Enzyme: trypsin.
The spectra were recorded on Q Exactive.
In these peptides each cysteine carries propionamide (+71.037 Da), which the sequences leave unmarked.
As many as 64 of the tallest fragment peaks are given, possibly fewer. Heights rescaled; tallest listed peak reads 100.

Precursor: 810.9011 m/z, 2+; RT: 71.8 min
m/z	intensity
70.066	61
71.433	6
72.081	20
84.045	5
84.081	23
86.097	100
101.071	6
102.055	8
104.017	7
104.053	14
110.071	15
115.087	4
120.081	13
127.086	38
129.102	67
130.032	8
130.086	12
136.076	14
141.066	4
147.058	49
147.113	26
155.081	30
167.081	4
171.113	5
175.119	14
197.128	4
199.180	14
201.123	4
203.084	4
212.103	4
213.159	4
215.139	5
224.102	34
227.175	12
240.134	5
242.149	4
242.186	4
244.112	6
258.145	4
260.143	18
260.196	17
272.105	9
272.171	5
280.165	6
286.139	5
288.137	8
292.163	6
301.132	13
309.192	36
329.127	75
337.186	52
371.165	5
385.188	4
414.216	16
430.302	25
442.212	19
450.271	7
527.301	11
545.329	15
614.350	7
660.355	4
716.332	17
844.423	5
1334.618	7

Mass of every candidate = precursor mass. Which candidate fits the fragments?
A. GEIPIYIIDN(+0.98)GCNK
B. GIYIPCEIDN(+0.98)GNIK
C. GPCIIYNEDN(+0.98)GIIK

C, peptide GPCIIYNEDN(+0.98)GIIK.

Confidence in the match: confident, 99%
Ion assignments:
- immonium P, 70.066
- immonium E-H2O, 84.045
- immonium K-NH3, 84.081
- immonium L/I, 86.097
- immonium E, 102.055
- a2, 127.086
- y1-H2O, 129.102
- y1-NH3, 130.086
- immonium Y, 136.076
- y1, 147.113
- b2, 155.081
- GI internal, 171.113
- II-CO internal, 199.180
- II internal, 227.175
- y2-H2O, 242.186
- PC-CO internal, 244.112
- CI-CO internal, 260.143
- y2, 260.196
- PC internal, 272.105
- N(+0.98)GI internal, 286.139
- CI internal, 288.137
- a3, 301.132
- b3, 329.127
- PCI internal, 385.188
- a4, 414.216
- y4, 430.302
- b4, 442.212
- y5, 545.329
- y6, 660.355